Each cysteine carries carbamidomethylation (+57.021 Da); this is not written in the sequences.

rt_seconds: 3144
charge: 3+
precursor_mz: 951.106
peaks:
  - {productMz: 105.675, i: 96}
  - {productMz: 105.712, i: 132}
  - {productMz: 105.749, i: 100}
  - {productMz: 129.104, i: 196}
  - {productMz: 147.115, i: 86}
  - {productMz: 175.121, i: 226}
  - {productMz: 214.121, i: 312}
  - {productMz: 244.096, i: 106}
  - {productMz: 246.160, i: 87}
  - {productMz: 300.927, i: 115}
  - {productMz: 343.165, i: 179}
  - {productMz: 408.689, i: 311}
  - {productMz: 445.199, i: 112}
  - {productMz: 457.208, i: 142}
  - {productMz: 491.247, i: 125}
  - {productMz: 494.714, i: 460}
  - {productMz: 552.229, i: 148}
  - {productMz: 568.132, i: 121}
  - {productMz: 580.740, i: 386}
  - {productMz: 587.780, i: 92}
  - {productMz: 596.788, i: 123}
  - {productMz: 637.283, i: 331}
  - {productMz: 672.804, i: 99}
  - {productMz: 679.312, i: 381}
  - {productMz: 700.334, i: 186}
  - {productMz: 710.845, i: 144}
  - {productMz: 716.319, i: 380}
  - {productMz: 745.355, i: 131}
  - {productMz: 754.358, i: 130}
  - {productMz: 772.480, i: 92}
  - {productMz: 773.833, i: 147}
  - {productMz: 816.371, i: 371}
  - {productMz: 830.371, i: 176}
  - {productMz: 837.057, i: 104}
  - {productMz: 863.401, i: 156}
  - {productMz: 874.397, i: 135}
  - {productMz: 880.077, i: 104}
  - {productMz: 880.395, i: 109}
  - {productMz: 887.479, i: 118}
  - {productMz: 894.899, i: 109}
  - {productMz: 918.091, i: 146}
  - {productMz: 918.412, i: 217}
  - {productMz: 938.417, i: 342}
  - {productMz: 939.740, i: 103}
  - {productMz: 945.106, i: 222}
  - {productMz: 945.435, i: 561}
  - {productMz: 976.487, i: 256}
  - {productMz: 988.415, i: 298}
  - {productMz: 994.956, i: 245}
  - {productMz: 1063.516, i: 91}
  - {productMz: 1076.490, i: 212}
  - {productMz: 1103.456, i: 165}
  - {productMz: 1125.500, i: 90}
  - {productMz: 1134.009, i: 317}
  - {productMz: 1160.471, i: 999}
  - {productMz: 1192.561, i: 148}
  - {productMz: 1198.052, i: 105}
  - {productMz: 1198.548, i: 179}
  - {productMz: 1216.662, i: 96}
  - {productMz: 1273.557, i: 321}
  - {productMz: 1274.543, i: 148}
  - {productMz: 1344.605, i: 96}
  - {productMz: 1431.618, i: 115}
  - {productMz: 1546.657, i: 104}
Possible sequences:
1) VNENKDYLSELDSAIGDGDHGMNMAR	99%
Mods: none | Calculated monoisotopic mass: 2850.2549 Da | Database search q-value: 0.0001 | Source protein: phosphoenolpyruvate--glycerone phosphotransferase (dhaL, A0AAW9K7H3) | Position in protein: 17-42 | Precursor neutral mass: 2850.296 Da | Stretches of unproven order: V1-N2, G18-D19, G21-M22, N23-M24
Peaks accounted for: y_1 (175.121), b_2 (214.121), int. NE (244.096), y_2 (246.160), b_3 (343.165), y_7++ (408.689), int. SELD (445.199), b_4 (457.208), y_4 (491.247), y_9++ (494.714), y_10++ (552.229), y_11++ (580.740), b_10-H2O++ (587.780), b_10++ (596.788), y_12++ (637.283), y_13++ (672.804), y_6 (679.312), b_6 (700.334), b_12++ (710.845), y_14++ (716.319), b_13-H2O++ (745.355), b_13++ (754.358), y_15++ (773.833), y_7 (816.371), y_16++ (830.371), y_23+++ (837.057), b_7 (863.401), y_17++ (894.899), y_18++ (938.417), precursor-H2O+++ (945.106), precursor-NH3+++ (945.435), b_8 (976.487), y_9 (988.415), y_19++ (994.956), b_9 (1063.516), y_20++ (1076.490), y_10 (1103.456), y_21-NH3++ (1125.500), y_21++ (1134.009), y_11 (1160.471), b_10 (1192.561), y_22++ (1198.052), y_22++ isotope (1198.548), y_12 (1273.557), y_13 (1344.605), y_14 (1431.618), y_15 (1546.657)

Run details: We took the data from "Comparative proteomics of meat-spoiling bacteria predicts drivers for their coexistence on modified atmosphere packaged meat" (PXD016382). Conditions of this sample: material: bacterial cells; medium: meat simulation medium; time: exponential growth phase. Proteins were cut into peptides with trypsin. MS/MS on Q Exactive HF-X, fragmentation by HCD.